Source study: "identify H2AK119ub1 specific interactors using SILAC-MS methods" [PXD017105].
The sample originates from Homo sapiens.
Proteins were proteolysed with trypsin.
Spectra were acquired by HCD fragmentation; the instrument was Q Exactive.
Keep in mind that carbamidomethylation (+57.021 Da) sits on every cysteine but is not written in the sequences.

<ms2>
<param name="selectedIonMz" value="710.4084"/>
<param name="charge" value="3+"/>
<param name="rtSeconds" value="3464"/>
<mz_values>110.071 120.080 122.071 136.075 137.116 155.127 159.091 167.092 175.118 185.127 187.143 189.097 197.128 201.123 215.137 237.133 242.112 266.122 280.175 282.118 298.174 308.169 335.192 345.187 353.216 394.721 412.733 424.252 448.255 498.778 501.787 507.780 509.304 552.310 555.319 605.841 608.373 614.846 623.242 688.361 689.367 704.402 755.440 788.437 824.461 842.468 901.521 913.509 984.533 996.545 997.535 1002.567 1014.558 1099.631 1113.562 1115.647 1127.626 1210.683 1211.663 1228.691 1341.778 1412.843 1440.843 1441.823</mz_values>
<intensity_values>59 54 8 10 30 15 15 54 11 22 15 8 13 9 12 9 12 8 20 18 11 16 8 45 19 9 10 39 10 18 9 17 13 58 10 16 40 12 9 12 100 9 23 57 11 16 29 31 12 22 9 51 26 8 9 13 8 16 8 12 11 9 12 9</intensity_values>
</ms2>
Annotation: 185.127 is y(1); 353.216 is y(3); 424.252 is y(4); 552.310 is y(5); 689.367 is y(6); 345.187 is y(6)^2+; 788.437 is y(7); 394.721 is y(7)^2+; 901.521 is y(8); 1002.567 is y(9); 501.787 is y(9)^2+; 1115.647 is y(10); 509.304 is b(4); 608.373 is b(5); 755.440 is b(6); 842.468 is b(7); 913.509 is b(8); 1014.558 is b(9); 507.780 is b(9)^2+; 1228.691 is b(11); 614.846 is b(11)^2+; 1341.778 is b(12); 1440.843 is b(13); 824.461 is b(7)-18; 412.733 is b(7)-18^2+; 448.255 is b(8)-18^2+; 996.545 is b(9)-18; 997.535 is b(9)-17; 498.778 is b(9)-18^2+; 555.319 is b(10)-18^2+; 1210.683 is b(11)-18; 1211.663 is b(11)-17; 605.841 is b(11)-18^2+; 1412.843 is a(13); 704.402 is parent-18^3+; 187.143 is int TL-28; 197.128 is int TL-18; 215.137 is int TL; 237.133 is int VH; 266.122 is int HQ; 110.071 is immonium H; 120.080 is immonium F
Best hit: R(+10.01)QTLVFSATLTLVHQAPAR(+10.01)
Estimated probability: 99%
Modifications: a heavy SILAC label on R1 and a heavy SILAC label on R19 | Chemical formula: C82[13C]12H157N21[15N]8O26 | Calculated monoisotopic mass: 2128.2020 Da | Precursor error: +0.6 ppm | Source protein: ATP-dependent RNA helicase DDX24 (DDX24, Q9GZR7) | Protein positions: 501-519 | Organism: Homo sapiens | Measured neutral mass: 2128.203 Da | Residues the ladder does not order: R1-L4, P17-A18